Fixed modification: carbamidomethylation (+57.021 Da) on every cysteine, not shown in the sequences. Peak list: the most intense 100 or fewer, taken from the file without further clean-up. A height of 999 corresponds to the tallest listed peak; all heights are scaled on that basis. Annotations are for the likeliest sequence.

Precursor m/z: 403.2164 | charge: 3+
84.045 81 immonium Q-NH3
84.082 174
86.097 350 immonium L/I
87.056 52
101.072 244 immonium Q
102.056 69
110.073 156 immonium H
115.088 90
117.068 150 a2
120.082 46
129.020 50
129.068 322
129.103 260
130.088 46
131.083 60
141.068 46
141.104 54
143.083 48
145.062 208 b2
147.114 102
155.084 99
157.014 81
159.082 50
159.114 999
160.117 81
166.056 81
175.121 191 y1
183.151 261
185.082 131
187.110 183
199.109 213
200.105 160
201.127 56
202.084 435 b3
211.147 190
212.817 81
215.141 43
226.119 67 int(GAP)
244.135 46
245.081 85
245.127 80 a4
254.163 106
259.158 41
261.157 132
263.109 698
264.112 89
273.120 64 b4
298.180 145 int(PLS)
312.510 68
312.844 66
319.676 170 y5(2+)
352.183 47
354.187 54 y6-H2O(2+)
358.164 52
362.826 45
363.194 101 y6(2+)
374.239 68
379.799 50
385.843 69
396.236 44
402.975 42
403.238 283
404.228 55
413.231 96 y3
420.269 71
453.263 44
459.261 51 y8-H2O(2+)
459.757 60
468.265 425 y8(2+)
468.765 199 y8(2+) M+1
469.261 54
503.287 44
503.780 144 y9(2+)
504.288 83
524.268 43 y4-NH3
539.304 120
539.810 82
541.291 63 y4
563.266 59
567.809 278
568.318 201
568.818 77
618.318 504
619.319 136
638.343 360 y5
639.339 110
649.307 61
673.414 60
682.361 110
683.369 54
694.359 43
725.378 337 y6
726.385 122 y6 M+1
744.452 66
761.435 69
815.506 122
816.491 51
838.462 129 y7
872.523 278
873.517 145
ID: SGGAPLSPQTHR (99%)
Modified residues: none | Formula: C50H82N18O17 | Theoretical neutral mass: 1206.6105 Da | Error: +13.9 ppm | Explained intensity: 33% | Cleavages seen: 9 of 11 | Taxon: Homo sapiens | Termini: one end was not made by the enzyme

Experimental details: In terms of species, the sample is from Homo sapiens. Protease used: trypsin. Which instrument and fragmentation? Q Exactive and HCD.